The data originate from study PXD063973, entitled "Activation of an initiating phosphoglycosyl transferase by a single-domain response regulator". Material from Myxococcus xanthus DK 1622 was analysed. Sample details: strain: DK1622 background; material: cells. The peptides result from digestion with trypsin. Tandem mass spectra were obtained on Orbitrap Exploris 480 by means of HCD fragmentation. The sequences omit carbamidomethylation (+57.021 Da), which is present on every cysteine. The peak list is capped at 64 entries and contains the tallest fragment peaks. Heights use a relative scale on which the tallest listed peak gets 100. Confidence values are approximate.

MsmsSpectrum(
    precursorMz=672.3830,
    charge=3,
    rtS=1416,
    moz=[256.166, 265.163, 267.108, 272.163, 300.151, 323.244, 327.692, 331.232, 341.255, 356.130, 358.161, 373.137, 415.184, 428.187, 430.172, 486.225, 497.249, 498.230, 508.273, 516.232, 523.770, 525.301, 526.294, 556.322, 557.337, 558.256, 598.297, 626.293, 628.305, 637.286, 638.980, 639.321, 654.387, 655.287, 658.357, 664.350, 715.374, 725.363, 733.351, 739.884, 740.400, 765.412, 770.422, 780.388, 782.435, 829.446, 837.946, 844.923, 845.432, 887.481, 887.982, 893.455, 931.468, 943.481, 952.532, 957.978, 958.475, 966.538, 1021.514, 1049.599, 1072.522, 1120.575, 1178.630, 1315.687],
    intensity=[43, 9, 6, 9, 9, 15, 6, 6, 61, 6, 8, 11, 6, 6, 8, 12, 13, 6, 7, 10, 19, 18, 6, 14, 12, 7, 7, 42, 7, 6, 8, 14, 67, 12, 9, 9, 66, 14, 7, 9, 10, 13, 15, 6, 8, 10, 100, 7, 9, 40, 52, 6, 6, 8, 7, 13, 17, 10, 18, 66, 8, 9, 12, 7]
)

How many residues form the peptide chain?
Number of residues: 18.

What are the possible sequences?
{"LKVPVYHEPGIQPPELAK": "99%"}

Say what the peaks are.
y3 331.232, y5 557.337, y6 654.387, y6^2 327.692, y7 782.435, y9 952.532, y10 1049.599, y10^2 525.301, y11 1178.630, y12 1315.687, y12^2 658.357, y13^2 739.884, y15^2 837.946, y16^2 887.481, b3 341.255, b8 966.538, y7-NH3 765.412, y15-NH3^2 829.446, b3-H2O 323.244, internal-HE 267.108, internal-YHE 430.172, internal-PVYH 497.249, internal-PPELA 508.273, internal-PVYHE 626.293, y16^2 13C 887.982

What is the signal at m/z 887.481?
m/z 887.481, ion y16^2, the last 16 residues (VPVYHEPGIQPPELAK), charge 2+.

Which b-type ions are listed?
b3 and b8.

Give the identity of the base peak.
The annotation at m/z 837.946 is y15^2, which stands for the last 15 residues (PVYHEPGIQPPELAK), charge 2+.

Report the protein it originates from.
Signal recognition particle protein (ffh, Q1D2W0), residues 165 to 182.